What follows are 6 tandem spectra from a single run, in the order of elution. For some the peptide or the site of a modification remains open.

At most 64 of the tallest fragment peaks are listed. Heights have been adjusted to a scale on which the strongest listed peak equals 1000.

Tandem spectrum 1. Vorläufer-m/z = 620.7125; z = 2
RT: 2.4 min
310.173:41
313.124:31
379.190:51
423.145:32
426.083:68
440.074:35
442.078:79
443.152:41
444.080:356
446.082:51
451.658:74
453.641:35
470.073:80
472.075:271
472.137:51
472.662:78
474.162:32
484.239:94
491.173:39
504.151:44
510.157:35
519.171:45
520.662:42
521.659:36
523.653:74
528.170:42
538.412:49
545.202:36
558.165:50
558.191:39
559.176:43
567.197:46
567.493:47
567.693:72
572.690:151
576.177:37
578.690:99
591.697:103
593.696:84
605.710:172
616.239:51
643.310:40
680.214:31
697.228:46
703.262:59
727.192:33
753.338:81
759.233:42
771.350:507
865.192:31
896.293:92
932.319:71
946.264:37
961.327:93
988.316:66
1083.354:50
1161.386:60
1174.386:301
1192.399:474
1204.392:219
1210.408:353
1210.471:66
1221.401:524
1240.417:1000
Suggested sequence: unknown
Observed mass: 1239.410 Da

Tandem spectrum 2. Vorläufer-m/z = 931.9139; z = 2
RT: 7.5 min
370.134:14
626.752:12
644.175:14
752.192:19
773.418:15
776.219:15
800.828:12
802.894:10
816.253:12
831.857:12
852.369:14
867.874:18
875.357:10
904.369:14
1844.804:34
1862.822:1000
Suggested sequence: no confident match
Observed mass: 1861.813 Da

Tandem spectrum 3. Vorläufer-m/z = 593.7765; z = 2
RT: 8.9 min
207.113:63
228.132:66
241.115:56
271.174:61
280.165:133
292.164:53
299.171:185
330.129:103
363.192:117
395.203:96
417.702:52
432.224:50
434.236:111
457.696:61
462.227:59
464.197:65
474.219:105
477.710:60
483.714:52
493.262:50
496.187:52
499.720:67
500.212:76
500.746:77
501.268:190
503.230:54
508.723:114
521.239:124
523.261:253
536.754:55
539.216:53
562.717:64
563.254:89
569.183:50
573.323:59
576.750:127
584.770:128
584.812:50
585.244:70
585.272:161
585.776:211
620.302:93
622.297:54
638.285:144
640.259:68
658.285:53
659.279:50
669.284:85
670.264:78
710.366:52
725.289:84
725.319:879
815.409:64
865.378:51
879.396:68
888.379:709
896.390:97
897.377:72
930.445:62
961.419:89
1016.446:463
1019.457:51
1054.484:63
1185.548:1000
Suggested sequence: not identified
Observed mass: 1185.538 Da

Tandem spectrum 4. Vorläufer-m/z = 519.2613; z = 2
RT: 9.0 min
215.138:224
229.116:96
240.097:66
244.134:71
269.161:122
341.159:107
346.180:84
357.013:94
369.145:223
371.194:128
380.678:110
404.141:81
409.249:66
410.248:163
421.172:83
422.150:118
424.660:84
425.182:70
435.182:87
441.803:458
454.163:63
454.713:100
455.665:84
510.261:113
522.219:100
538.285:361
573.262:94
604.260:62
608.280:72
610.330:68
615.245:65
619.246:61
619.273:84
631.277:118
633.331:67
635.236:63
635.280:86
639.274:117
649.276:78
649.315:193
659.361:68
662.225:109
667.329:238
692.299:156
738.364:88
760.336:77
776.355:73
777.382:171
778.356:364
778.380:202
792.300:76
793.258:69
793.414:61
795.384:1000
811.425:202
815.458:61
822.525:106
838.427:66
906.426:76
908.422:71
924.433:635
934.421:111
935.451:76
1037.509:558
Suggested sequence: LEQEEYVK
Confidence: 95%
Could also be: none found
Matched intensity: 44%
Cleavages seen: 5 of 7
Observed mass: 1036.508 Da
Annotation: [(409.249, "y3"), (538.285, "y4"), (667.329, "y5"), (795.384, "y6"), (924.433, "y7"), (371.194, "b3"), (649.315, "y5-H2O"), (777.382, "y6-H2O"), (778.356, "y6-NH3"), (906.426, "y7-H2O"), (215.138, "a2"), (510.261, "precursor-H2O 2+"), (1037.509, "precursor")]

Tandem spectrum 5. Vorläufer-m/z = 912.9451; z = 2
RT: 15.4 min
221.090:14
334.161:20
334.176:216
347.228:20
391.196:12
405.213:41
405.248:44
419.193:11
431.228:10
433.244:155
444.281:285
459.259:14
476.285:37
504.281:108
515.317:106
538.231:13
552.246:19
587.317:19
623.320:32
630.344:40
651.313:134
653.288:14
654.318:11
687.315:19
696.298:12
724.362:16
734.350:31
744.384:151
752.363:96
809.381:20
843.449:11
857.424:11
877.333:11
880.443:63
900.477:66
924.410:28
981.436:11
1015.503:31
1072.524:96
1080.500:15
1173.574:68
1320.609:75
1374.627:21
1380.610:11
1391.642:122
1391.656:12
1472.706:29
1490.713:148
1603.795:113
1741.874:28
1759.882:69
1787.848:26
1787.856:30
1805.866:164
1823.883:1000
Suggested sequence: no confident match
Observed mass: 1823.876 Da

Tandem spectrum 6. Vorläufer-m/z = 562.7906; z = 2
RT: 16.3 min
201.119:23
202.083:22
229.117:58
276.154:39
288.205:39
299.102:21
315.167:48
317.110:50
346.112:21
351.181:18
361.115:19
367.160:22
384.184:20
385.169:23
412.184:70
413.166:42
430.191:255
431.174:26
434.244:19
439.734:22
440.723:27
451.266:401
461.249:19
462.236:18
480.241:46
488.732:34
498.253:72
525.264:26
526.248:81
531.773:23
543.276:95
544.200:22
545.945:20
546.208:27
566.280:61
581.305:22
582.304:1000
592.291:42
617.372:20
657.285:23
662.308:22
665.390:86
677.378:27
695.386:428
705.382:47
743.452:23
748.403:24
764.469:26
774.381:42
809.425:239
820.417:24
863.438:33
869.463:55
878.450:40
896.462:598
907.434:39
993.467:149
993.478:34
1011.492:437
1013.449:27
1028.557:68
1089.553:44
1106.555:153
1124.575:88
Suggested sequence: unassigned
Observed mass: 1123.567 Da

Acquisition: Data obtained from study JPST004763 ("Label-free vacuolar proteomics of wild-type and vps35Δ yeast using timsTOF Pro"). Sample from Saccharomyces cerevisiae. Conditions of this sample: strain: BY4741; material: isolated vacuoles; genotype: vps35 deletion; time: stationary phase. Protease for the digest: trypsin. Which instrument? timsTOF Pro.